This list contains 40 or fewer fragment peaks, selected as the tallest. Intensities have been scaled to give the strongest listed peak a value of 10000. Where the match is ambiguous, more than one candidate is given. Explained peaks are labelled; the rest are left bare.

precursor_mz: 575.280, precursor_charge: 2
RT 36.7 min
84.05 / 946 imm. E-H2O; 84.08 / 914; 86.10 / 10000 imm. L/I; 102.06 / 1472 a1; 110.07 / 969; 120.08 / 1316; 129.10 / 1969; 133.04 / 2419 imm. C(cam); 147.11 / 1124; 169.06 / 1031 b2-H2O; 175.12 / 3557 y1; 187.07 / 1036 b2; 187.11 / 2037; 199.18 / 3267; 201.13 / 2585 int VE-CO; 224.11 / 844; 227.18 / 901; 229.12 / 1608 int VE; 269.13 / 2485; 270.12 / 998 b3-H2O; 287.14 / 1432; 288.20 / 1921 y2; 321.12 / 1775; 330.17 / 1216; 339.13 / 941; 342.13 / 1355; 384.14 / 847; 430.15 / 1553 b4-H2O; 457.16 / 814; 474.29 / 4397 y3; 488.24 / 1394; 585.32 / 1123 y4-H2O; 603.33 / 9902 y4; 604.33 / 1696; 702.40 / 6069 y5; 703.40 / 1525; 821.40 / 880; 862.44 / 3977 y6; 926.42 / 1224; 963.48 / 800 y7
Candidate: EGTC(cam)VEWLR (prob. 0.99)
Modified residues: carbamidomethylation on C4 | Elemental formula: C49H76N14O16S | Monoisotopic mass: 1148.5284 Da | Bond coverage: 7 of 8 | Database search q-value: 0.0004 | Species: Homo sapiens | Neutral mass: 1148.545 Da | Peptide ends: one end was not made by the enzyme | Order not fixed by the main ion series: E1-G2

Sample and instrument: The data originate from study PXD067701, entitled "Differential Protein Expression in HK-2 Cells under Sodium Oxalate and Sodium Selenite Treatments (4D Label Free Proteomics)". The sample is from Homo sapiens. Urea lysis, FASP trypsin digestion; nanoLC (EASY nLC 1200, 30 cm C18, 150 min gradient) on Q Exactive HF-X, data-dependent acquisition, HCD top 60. Conditions of this sample: strain: HK-2; material: cells. The protease used was trypsin. Precursor fragmentation: HCD.